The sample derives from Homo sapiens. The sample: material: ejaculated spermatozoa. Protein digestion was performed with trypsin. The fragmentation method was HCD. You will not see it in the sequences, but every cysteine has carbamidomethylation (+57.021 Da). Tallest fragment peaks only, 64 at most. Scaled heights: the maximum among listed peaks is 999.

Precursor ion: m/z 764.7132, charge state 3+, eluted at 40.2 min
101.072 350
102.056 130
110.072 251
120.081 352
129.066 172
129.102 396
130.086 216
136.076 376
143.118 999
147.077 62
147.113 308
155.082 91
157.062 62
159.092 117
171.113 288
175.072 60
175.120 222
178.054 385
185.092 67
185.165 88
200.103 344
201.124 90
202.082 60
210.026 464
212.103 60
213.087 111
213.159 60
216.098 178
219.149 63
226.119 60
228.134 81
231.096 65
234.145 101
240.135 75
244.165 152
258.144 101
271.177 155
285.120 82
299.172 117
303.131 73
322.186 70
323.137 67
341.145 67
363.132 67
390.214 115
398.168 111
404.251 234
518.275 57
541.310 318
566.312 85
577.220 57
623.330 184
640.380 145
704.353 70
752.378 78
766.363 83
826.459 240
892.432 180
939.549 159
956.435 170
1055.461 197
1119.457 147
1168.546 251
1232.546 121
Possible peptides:
#1 GISSQYSN(deam)TEERLWVHGLSK: 0.55
#2 GISSQ(deam)YSNTEERLWVHGLSK: 0.35
From protein: Semenogelin-1 (SEMG1, P04279)
Species: Homo sapiens
Measured neutral mass: 2291.118 Da
Annotation (best match):
y1 147.113
y2 234.145
y4 404.251
y5 541.310
y6 640.380
y7 826.459
y8 939.549
b2 171.113
b3 258.144
y1-H2O 129.102
y1-NH3 130.086
b3-H2O 240.135
a2 143.118
int SSQ-H2O 285.120
int SSQ 303.131
Imm-Q 101.072
Imm-E 102.056
Imm-H 110.072
Imm-Y 136.076
Imm-W 159.092